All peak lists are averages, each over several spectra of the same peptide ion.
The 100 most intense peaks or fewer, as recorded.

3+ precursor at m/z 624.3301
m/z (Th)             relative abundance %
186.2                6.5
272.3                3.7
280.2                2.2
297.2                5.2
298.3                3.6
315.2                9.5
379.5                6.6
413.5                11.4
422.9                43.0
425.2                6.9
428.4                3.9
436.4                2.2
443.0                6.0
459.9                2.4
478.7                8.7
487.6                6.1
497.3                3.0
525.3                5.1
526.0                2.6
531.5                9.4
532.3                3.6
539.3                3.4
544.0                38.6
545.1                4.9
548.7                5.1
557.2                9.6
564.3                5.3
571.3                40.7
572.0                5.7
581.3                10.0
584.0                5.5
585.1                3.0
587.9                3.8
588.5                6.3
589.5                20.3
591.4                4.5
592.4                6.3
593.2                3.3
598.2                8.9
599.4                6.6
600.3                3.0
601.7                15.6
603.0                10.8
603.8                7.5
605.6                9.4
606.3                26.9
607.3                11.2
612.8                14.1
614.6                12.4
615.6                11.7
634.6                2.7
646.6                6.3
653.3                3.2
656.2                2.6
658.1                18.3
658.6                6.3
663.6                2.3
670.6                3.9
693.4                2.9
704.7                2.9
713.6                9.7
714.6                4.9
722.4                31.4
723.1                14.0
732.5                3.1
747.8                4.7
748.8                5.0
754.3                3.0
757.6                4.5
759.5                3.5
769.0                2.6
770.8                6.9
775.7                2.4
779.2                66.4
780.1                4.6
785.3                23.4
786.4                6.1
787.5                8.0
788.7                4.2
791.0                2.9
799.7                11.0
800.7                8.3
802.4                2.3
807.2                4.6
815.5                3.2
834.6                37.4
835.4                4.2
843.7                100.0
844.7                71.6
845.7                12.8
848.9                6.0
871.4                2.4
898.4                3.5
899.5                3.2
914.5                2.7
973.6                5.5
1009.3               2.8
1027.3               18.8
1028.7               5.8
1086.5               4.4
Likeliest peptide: GKEIEIDIEPTDKVER, 99%
Theoretical neutral mass: 1869.9684 Da | Share of listed intensity explained: 42%
Peak labels: b3 = 315.2, y7 2+ = 422.9, y9 2+ = 544.0, b5 = 557.2, y10 2+ = 601.7, y15 3+ = 605.6, y11 2+ = 658.1, y12 2+ = 722.4, y13 2+ = 779.2, b7 = 785.3, b7 13C = 786.4, y14-H2O 2+ = 834.6, y14 2+ = 843.7, b9 = 1027.3, y9 = 1086.5

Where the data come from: Organism: Homo sapiens. For these spectra the fragmentation method was CID. Expect fragment mass errors of up to 0.5 m/z.